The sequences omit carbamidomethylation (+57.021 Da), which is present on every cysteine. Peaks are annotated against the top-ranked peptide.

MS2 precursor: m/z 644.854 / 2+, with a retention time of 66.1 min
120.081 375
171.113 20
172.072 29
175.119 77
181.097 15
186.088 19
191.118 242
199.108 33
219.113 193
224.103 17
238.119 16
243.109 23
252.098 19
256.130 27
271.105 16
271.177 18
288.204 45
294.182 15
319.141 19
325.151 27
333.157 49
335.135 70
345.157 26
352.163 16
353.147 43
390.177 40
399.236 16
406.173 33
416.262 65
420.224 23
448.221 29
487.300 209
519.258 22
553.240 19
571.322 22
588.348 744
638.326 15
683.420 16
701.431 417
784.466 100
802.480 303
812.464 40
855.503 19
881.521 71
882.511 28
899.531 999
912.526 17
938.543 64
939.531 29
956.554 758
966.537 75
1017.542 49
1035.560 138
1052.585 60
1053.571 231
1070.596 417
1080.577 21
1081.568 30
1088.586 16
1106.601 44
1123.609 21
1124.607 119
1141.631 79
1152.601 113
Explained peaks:
y1 +R	175.119
y2 +L	288.204
y3 +Q	416.262
y4 +A	487.300
y5 +T	588.348
y6 +L	701.431
y7 +T	802.480
y8 +P	899.531
y9 +G	956.554
y10 +N	1070.596
y11 +A	1141.631
y11^2+	571.322
b2 +FA	219.113
b3 +N	333.157
b4 +G	390.177
y2-NH3	271.177
y3-NH3	399.236
y6-H2O	683.420
y7-H2O	784.466
y8-H2O	881.521
y8-NH3	882.511
y9-H2O	938.543
y9-NH3	939.531
y10-H2O	1052.585
y10-NH3	1053.571
y11-NH3	1124.607
a2	191.118
PT-CO internal	171.113
NG internal	172.072
PT-H2O internal	181.097
AN internal	186.088
PT internal	199.108
GPT-H2O internal	238.119
ANG internal	243.109
GPT internal	256.130
immonium F	120.081
Top candidate: FANGPTLTAQLR
Conf.: 0.99
Theoretical neutral mass: 1287.6935 Da; Source protein: succinate dehydrogenase (g.20517, A0A1B6EZ12); Position in protein: 161-172; Neutral mass: 1287.693 Da

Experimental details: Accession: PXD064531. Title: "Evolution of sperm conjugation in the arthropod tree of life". The sample: organism: Cuerna striata; material: spermatostyles (pooled from several males); extract: SDS-PAGE gel slice, in-gel tryptic digest; fraction: gel slice 2. Proteolytic enzyme: trypsin. The mass spectrometer used for acquisition was Orbitrap Fusion Lumos.